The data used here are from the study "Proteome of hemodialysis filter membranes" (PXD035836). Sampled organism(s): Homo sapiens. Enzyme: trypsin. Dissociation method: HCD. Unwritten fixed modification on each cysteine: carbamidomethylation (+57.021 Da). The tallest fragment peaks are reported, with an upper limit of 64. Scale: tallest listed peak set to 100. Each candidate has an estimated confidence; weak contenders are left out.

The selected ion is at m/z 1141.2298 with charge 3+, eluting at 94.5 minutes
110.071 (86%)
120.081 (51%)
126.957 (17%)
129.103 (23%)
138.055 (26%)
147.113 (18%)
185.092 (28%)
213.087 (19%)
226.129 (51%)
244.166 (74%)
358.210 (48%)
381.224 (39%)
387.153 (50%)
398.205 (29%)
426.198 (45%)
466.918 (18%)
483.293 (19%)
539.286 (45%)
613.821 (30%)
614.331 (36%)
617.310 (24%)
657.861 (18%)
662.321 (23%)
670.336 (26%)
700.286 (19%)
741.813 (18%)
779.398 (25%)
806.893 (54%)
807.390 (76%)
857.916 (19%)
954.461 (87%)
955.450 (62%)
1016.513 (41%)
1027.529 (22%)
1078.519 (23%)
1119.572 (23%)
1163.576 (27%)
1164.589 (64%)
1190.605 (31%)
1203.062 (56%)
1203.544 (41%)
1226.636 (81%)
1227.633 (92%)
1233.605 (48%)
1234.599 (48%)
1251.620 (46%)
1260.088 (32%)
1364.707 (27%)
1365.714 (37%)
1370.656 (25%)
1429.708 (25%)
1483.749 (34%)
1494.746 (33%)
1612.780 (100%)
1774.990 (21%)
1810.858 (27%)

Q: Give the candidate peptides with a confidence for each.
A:
#1 [Gln->pyro-Glu]-QTNVLMHFPLSLESQTPSSDPLSCQFLHPK (0.99)

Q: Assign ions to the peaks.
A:
110.071	H immonium
120.081	F immonium
129.103	y1-H2O
147.113	y1
185.092	a2
213.087	b2
244.166	y2
358.210	internal FPL
381.224	y3
387.153	internal PSSD
398.205	a4
426.198	b4
539.286	b5
613.821	y10²⁺
617.310	b11-H2O²⁺
806.893	y14²⁺
807.390	b7
1164.589	b10
1226.636	y10
1227.633	y10 13C
1233.605	b11-H2O
1234.599	b11-H2O 13C
1251.620	b11
1364.707	b12
1365.714	b12 13C
1612.780	y14

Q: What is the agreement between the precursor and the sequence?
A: The deviation from the calculated m/z of 1141.2234 is +5.6 ppm.

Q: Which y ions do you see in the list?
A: y1, y2, y3, y10 and y14.

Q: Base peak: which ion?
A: m/z: 1612.780 | Ion: y14 | Description: the last 14 residues (PSSDPLSCQFLHPK), charge 1+